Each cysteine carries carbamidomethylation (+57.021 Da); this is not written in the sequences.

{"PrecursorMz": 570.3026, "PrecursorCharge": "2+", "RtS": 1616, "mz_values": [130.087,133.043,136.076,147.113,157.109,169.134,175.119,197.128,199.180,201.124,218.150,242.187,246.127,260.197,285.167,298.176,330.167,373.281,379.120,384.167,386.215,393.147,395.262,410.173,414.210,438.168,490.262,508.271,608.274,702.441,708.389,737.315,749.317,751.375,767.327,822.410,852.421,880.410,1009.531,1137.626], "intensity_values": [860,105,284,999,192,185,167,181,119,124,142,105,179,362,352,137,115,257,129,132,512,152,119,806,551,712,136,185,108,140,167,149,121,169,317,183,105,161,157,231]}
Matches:
1) RQESLELIK + an aluminium ion in place of three protons (+23.958 Da) (site open) - 0.90
Source protein: Complement C3 (C3, A0A9L0RG95)
Residues: 1115-1123
Species: Equus caballus
Observed mass: 1138.591 Da
Peaks accounted for: 147.113 y1, 130.087 y1-NH3, 410.173 a3, 438.168 b3, 260.197 y2, 285.167 b2, 767.327 b6, 373.281 y3, 880.410 b7, 702.441 y6, 384.167 b6^2+, 201.124 SL internal, 749.317 b6-H2O, 330.167 SLE internal, 242.187 y2-H2O, 852.421 a7

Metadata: Organism of origin: Equus caballus. Recorded for this sample: material: synovial fluid; health: osteochondrosis; extract: ProteoMiner low-abundance protein enrichment, on-bead tryptic digest. The protein sample was treated with trypsin for digestion. Measured on Q Exactive.